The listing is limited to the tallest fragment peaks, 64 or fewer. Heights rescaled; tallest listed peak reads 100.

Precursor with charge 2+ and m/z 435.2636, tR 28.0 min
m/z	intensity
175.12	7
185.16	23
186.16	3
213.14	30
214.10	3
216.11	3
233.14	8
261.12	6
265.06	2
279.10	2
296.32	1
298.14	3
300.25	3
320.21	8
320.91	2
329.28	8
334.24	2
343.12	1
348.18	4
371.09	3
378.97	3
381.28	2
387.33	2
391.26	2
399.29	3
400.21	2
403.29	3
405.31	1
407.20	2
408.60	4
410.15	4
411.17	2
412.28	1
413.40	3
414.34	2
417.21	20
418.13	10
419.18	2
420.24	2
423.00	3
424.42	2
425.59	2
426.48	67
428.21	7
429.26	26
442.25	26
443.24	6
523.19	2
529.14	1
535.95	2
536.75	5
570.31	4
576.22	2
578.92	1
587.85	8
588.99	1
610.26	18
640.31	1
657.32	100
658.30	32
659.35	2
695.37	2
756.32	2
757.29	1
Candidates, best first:
1. LVSQPGIR (confidence 98%)
Modified residues: none; Chemical formula: C38H68N12O11; Calculated monoisotopic mass: 868.5131 Da; Explained intensity: 63%; Bond coverage: 4 of 7; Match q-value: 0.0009; Species: Escherichia coli; Observed mass: 868.513 Da; Order taken from the database: L1-V2, P5-I7
What each peak is: 175.12 (y1), 185.16 (a2), 213.14 (b2), 300.25 (b3), 320.21 (y6-H2O++), 329.28 (y6++), 410.15 (b4-H2O), 426.48 (p-H2O++), 428.21 (b4), 442.25 (y4), 443.24 (y4 isotope), 570.31 (y5), 657.32 (y6), 658.30 (y6 isotope)

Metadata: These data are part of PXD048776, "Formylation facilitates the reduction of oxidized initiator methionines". Derived from Escherichia coli. Experimental condition: method: C18 nanoLC, Orbitrap Fusion Lumos, positive mode, DDA CID. Peptides were produced with trypsin as the protease. Ions fragmented via CID. Fragments were measured at unit resolution, so match them within 0.5 m/z.